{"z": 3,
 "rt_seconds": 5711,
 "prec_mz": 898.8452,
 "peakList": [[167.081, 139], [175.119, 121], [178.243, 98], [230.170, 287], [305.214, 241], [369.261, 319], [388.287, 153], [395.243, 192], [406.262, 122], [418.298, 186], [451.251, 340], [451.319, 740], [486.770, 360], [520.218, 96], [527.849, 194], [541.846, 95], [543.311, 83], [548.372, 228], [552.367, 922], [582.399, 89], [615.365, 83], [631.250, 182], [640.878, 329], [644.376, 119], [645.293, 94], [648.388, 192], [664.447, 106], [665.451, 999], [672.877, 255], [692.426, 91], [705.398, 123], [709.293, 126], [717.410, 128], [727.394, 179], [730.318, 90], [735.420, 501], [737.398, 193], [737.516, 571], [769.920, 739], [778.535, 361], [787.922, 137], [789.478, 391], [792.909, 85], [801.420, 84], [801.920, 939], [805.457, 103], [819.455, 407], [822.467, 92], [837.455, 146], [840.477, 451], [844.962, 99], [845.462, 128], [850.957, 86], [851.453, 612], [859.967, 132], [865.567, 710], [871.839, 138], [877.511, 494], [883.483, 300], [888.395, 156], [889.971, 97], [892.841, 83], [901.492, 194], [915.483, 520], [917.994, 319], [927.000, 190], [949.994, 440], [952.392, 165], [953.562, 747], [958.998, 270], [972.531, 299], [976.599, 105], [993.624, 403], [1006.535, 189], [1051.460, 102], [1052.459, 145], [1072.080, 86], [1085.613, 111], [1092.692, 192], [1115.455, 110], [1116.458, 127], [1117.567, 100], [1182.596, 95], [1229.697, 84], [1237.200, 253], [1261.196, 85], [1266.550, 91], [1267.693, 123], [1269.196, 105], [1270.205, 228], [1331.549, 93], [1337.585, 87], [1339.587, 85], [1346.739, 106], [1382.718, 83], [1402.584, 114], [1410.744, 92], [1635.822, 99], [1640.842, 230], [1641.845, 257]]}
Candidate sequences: {"(+304.21)-K(+304.21)PTFM(+15.99)DEEVQSILTK(+304.21)": "confident"}
Modifications: a TMTpro tag on the N-terminus, a TMTpro tag on K1, oxidation on M5 and a TMTpro tag on K15
Elemental formula: C102[13C]21H203N21[15N]6O36S
Precursor mass error: +0.2 ppm
Matched intensity: 42%
Bond coverage: 12 of 14
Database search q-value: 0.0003
Measured neutral mass: 2693.514 Da
Order taken from the database: P2-F4
Peak identities: intact tag (305.214), b(1)++ (369.261), y(1) (451.319), b(4)++ (541.846), y(2) (552.367), b(5)++ (615.365), y(3) (665.451), b(6)++ (672.877), b(7)++ (737.398), b(1) (737.516), y(4) (778.535), b(8)-H2O++ (792.909), b(8)++ (801.920), b(9)++ (851.453), y(5) (865.567), p-CH4SO+++ (877.511), p-H2O+++ (892.841), b(10)++ (915.483), b(11)-H2O++ (949.994), b(11)++ (958.998), y(6)-NH3 (976.599), y(6) (993.624), b(12)-H2O++ (1006.535), b(13)++ (1072.080), y(7) (1092.692)

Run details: Taxon: Homo sapiens. The sample: strain: GSC456; material: glioblastoma stem cells; health: glioblastoma; fraction: 04. Peptides were produced with trypsin as the protease. Fragment spectra were generated by HCD and measured on Orbitrap Fusion Lumos.